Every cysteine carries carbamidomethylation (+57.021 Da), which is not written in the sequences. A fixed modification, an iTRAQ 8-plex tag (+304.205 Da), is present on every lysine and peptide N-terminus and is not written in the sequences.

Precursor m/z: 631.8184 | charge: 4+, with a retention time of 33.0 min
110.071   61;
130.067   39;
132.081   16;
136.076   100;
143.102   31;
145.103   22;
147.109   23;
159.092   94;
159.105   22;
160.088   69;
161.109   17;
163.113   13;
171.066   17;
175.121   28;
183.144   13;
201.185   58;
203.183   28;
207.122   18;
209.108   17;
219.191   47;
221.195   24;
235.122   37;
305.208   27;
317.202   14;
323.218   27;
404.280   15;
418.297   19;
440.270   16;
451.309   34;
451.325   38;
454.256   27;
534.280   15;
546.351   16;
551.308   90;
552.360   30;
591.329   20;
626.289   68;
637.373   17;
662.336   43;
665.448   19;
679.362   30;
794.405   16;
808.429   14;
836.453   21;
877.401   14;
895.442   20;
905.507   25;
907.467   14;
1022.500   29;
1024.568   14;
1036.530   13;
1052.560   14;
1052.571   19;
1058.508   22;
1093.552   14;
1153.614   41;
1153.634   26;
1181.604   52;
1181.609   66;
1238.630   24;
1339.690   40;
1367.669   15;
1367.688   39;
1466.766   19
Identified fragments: [(110.071, "imm. H"), (136.076, "imm. Y"), (159.092, "imm. W"), (175.121, "y1"), (404.280, "b1"), (454.256, "y4"), (534.280, "y5-NH3"), (551.308, "y5"), (662.336, "y6-NH3"), (679.362, "y6"), (794.405, "y7"), (895.442, "y8"), (905.507, "b5"), (1052.571, "b6"), (1058.508, "y9"), (1153.614, "a7"), (1181.609, "b7"), (1367.688, "b8"), (1466.766, "b9")]
Possible peptides:
1) VSREEFEWVYTDQPHAAR, 99%
Calculated monoisotopic mass: 2523.2449 Da | Bonds covered: 12 of 17 | Protein's organism: Mus musculus | Measured neutral mass: 2523.244 Da | Residues whose order the peaks leave open: S2-E5, H15-A17

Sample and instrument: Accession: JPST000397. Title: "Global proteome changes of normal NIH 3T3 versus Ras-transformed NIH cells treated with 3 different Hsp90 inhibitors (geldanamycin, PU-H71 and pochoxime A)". The sample under study is from Mus musculus. The sample: material: cultured fibroblast cells; time: 24 h treatment; medium: DMEM with 10% fetal bovine serum; mixed in run: normal NIH-3T3 and Ras-transformed NIH-3T3 cells treated with vehicle (DMSO), geldanamycin, PU-H71 or pochoxime A. The protease here was trypsin. MS used: TripleTOF 5600.